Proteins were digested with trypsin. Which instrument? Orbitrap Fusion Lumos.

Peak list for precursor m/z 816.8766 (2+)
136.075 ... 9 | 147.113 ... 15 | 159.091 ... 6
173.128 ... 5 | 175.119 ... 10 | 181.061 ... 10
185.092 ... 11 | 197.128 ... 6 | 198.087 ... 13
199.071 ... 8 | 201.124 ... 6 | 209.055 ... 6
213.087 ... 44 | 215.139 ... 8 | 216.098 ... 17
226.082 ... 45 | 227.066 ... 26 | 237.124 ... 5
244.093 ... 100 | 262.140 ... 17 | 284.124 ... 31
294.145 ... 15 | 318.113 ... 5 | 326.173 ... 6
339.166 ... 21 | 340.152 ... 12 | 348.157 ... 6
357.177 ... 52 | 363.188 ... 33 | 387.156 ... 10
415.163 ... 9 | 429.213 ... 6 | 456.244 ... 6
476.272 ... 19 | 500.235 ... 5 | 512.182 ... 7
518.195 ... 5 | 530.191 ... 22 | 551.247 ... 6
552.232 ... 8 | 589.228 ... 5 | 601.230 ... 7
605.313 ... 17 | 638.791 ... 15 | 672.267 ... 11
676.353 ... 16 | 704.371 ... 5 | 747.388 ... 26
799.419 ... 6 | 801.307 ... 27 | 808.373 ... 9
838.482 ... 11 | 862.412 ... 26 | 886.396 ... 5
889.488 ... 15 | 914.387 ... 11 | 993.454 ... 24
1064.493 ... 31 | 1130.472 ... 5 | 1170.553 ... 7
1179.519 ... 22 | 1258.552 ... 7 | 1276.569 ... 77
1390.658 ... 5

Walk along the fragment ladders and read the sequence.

Charge 2+ and m/z 816.8766 put the neutral mass of the precursor at 1631.739 Da.

The y series goes from the C-terminus, and its starting value is water plus a proton (19.018):
y1 147.113: +128.095 = K
y2 262.140: +115.027 = D
y3 363.188: +101.048 = T
y4 476.272: +113.084 = L/I
y5 605.313: +129.041 = E
y6 676.353: +71.040 = A
y7 747.388: +71.035 = A
y8 862.412: +115.024 = a gap consistent with D
y9 993.454: +131.042 = M
y10 1064.493: +71.039 = A
y11 1179.519: +115.026 = a gap consistent with D
y12 1276.569: +97.050 = P
Beyond the last y ion, up to the whole peptide (MH+): 356.18 = a gap of unknown composition

We read the b series from the N-terminus, starting from a proton (1.007):
b2 244.093: +243.086 = possibly D + Q, or E + N, or G + W
b3 357.177: +113.084 = L/I

Result: <243.086>LP<115.026>AM<115.024>AAELTDK, incomplete where a mass is shown. Read L as L or I.

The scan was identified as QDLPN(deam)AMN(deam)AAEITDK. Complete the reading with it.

Gap 243.086 -> QD (243.086)
Gap 115.026 -> N(deam) (115.027)
Gap 115.024 -> N(deam) (115.027)
The peptide's calculated mass is 1631.735 Da.

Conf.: confident, 99%
Peak labels: 147.113: y1, 185.092: int(PN(deam)-28), 197.128: int(IT-18), 213.087: int(PN(deam)), 215.139: int(IT), 216.098: a2, 226.082: b2-18, 227.066: b2-17, 244.093: b2, 262.140: y2, 284.124: int(PN(deam)A), 318.113: int(N(deam)AM), 326.173: int(DLP), 339.166: b3-18, 340.152: b3-17, 357.177: b3, 363.188: y3, 415.163: int(PN(deam)AM), 476.272: y4, 530.191: int(PN(deam)AMN(deam)), 551.247: b5-18, 552.232: b5-17, 601.230: int(PN(deam)AMN(deam)A), 605.313: y5, 638.791: y12(2+), 676.353: y6, 747.388: y7, 862.412: y8, 993.454: y9, 1064.493: y10, 1179.519: y11, 1258.552: y12-18, 1276.569: y12